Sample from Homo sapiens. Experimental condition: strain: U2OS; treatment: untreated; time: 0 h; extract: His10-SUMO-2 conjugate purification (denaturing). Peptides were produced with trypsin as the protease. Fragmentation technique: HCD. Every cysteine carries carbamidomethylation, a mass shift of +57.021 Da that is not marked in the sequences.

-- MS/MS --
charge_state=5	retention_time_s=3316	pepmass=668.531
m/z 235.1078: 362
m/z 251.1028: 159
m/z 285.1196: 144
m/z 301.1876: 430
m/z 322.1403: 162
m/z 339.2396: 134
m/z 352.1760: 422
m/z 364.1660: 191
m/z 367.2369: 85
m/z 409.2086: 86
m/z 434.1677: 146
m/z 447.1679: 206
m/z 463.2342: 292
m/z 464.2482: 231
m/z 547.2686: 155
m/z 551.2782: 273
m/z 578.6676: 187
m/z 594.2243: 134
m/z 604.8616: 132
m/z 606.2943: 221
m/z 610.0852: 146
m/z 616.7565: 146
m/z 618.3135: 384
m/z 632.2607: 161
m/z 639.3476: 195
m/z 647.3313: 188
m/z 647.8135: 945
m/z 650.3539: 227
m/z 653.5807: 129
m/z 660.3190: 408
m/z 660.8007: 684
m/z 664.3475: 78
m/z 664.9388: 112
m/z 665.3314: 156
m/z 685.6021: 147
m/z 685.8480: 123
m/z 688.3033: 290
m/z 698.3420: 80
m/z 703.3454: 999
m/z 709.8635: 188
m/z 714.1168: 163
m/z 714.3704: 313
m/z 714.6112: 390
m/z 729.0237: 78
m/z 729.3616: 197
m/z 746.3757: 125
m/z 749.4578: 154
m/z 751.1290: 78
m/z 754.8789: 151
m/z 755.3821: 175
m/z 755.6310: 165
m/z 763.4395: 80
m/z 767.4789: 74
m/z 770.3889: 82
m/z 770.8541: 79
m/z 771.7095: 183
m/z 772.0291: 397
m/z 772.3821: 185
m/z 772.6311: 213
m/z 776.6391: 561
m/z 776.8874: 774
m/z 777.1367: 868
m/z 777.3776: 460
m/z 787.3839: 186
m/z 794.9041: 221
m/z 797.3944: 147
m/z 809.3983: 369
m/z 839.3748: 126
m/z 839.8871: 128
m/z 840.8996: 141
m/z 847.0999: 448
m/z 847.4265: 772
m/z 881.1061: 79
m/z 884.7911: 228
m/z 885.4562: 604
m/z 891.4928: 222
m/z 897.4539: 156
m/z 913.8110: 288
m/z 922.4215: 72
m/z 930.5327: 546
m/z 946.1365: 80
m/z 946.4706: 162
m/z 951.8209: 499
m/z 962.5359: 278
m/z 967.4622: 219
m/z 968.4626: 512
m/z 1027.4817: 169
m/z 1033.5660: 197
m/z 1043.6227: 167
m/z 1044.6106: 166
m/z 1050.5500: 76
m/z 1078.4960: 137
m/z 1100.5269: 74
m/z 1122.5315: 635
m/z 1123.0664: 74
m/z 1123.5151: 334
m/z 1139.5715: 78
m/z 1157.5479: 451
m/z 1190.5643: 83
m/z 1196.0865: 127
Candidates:
  SFSYNSLLLQHRTIHTGERPYVCDVCGK isolated at M+1: 85%
  another sequence or form: 15%
Mods: only the fixed ones | Formula: C145H225N43O44S2 | Calculated monoisotopic mass: 3336.6132 Da | Protein: Zinc finger protein 62 homolog (ZFP62, Q8NB50) | Protein's organism: Homo sapiens | Neutral mass: 3337.619 Da (M+1 peak)
Peaks accounted for: 951.8209: y24+++, 847.0999: y21+++, 809.3983: y20+++, 235.1078: b2, 463.2342: y4, 913.8110: y23+++, 884.7911: y22+++, 729.3616: y18+++ isotope, 364.1660: y3, 771.7095: y19+++, 322.1403: b3, 839.3748: y14++, 770.8541: y13++, 729.0237: y18+++